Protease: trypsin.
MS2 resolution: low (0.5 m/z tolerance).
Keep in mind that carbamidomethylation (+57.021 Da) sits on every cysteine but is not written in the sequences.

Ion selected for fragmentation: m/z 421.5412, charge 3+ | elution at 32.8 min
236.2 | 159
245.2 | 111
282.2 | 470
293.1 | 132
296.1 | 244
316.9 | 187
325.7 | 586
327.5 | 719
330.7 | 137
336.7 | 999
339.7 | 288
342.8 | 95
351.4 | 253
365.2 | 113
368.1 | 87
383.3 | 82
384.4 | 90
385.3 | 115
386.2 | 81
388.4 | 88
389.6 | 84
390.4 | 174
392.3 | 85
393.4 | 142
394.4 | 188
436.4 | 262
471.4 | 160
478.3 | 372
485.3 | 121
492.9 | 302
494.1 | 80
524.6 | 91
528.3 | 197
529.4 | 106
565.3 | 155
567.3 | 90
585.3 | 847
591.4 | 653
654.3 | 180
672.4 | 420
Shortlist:
1. FKSDISGSM(ox)FK - 99%
Mass error: +0.4 ppm
Backbone bonds with an ion: 4 of 10
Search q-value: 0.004
Order taken from the database: F1-D4, S8-K11
Assigned peaks:
236.2 | 159 ?
245.2 | 111 ?
282.2 | 470 ?
293.1 | 132 y5^2
296.1 | 244 b5^2
316.9 | 187 ?
325.7 | 586 ?
327.5 | 719 ?
330.7 | 137 ?
336.7 | 999 y6^2
339.7 | 288 b6^2
342.8 | 95 ?
351.4 | 253 ?
365.2 | 113 ?
368.1 | 87 b7^2
383.3 | 82 ?
384.4 | 90 ?
385.3 | 115 ?
386.2 | 81 ?
388.4 | 88 ?
389.6 | 84 ?
390.4 | 174 ?
392.3 | 85 ?
393.4 | 142 y7^2
394.4 | 188 ?
436.4 | 262 ?
471.4 | 160 ?
478.3 | 372 b4
485.3 | 121 b9^2 or y9-H2O^2
492.9 | 302 ?
494.1 | 80 ?
524.6 | 91 ?
528.3 | 197 y4
529.4 | 106 ?
565.3 | 155 ?
567.3 | 90 ?
585.3 | 847 y5
591.4 | 653 b5
654.3 | 180 ?
672.4 | 420 y6